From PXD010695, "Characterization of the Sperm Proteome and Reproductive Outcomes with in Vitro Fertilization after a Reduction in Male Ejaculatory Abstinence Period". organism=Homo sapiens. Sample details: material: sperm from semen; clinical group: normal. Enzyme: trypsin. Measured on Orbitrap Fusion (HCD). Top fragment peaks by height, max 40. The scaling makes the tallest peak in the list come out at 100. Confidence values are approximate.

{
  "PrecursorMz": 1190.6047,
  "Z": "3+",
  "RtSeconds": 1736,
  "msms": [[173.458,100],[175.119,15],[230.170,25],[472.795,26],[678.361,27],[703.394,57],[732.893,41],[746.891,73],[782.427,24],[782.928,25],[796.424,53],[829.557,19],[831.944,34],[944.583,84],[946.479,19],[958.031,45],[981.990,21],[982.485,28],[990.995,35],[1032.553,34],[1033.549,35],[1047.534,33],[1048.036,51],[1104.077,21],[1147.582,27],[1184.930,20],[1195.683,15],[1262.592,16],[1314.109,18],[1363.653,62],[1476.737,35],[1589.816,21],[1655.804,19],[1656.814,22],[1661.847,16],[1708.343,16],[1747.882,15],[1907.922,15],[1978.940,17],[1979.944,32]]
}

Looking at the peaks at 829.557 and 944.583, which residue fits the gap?
The gap equals 115.026 and corresponds to asparagine (N) with deamidation, which has a residue mass of 115.027.

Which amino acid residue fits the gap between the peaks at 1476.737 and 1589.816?
Gap: 113.079 | Match: leucine or isoleucine (L/I) | Residue mass: 113.084

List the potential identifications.
(tmt)-LK(tmt)EN(deam)NHC(cam)HVAC(cam)SALITDDLTDAIIC(cam)AR [confident, 98%]

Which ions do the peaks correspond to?
- 175.12: y1
- 703.39: y6
- 1032.55: y9
- 1147.58: y10
- 1363.65: y12
- 1476.74: y13
- 1589.82: y14
- 1747.88: y16
- 1907.92: y17
- 829.56: b3
- 944.58: b4
- 472.80: b4++
- 1195.68: b6
- 678.36: b7++
- 746.89: b8++
- 796.42: b9++
- 831.94: b10++
- 991.00: b13++
- 1047.53: b14++
- 1104.08: b15++
- 981.99: b13-H2O++
- 982.49: b13-NH3++
- 1184.93: precursor-NH3+++
- 230.17: tag ion
- 1033.55: y9 13C
- 1048.04: b14++ 13C

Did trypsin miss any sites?
Missed after K2; count 1.

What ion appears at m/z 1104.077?
Peak m/z 1104.077 -> b15++: the first 15 residues (LKENNHCHVACSALI), charge 2+.

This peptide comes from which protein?
Lysozyme-like protein 1 (LYZL1, Q6UWQ5), residues 88 to 114.

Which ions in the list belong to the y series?
y1, y6, y9, y10, y12, y13, y14, y16 and y17.